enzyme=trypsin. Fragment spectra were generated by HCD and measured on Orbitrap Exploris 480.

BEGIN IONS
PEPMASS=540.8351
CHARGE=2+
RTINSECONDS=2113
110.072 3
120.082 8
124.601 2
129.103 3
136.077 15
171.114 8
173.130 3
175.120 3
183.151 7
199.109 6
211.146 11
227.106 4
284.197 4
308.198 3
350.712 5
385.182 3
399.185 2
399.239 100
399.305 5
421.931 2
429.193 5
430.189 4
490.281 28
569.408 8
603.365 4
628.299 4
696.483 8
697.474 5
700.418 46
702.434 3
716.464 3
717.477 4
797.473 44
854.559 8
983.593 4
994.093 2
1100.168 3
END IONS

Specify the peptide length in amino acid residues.
Its length is 10 residues.

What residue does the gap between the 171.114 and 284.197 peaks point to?
Subtraction gives 113.083, which matches the residue mass of leucine or isoleucine (L/I) (113.084).

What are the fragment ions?
175.120 -> y1, 490.281 -> y4, 603.365 -> y5, 700.418 -> y6, 350.712 -> y6^2, 797.473 -> y7, 399.239 -> y7^2, 171.114 -> b2, 284.197 -> b3, 183.151 -> internal-LP-CO, 211.146 -> internal-LP, 308.198 -> internal-LPP, 120.082 -> F immonium

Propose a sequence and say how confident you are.
LGLPPIPAFR
Match probability: 0.99

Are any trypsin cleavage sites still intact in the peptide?
No missed cleavages.

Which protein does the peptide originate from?
RNA methyltransferase RsmF (C3Y92_00160, A0A4P6HV43, Solidesulfovibrio carbinolicus), residues 308 to 317.

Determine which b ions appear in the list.
b2 and b3.